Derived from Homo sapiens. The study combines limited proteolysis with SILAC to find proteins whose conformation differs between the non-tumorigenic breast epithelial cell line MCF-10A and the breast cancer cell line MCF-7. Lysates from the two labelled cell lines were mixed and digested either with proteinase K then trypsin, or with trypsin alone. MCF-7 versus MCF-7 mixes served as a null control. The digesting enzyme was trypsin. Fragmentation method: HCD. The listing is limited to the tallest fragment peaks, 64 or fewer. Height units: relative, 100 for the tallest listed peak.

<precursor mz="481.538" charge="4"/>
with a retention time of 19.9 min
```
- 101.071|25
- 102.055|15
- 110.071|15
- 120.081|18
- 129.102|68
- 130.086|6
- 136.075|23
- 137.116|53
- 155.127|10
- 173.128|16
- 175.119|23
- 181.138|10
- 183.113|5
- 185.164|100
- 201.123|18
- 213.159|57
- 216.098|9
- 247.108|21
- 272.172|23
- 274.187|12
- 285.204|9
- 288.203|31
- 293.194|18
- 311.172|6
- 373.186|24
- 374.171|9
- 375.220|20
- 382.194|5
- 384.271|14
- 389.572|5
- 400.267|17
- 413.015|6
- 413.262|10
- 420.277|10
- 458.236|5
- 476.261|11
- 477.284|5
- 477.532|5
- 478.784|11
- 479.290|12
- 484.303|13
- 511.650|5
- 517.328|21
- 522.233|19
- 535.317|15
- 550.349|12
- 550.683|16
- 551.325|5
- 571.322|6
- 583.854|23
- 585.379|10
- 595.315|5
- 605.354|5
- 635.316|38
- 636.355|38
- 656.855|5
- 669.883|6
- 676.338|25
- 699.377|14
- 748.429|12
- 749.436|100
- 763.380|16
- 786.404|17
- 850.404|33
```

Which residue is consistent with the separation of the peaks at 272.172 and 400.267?
The gap amounts to 128.095; the matching residue is lysine (K) at residue mass 128.095.

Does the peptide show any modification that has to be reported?
Yes, as follows: cyclisation to pyroglutamate on the N-terminus.

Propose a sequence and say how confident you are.
(-17.03)-QYVVRKPLNKEGKKPR - 99%

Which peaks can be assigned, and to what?
- Imm-Q, 101.071
- Imm-E, 102.055
- Imm-Y, 136.075
- y1, 175.119
- a2, 247.108
- y2, 272.172
- y5^2+, 293.194
- b3, 374.171
- internal VRK, 384.271
- y10^3+, 389.572
- y3, 400.267
- y14^4+, 413.015
- y14^4+ 13C, 413.262
- p-17^4+, 477.284
- p-17^4+ 13C, 477.532
- y8^2+, 478.784
- y8^2+ 13C, 479.290
- y12^3+, 484.303
- y13^3+, 517.328
- y14^3+, 550.349
- y14^3+ 13C, 550.683
- b14^3+, 551.325
- y10^2+, 583.854
- y5, 585.379
- b10^2+, 605.354
- b11^2+, 669.883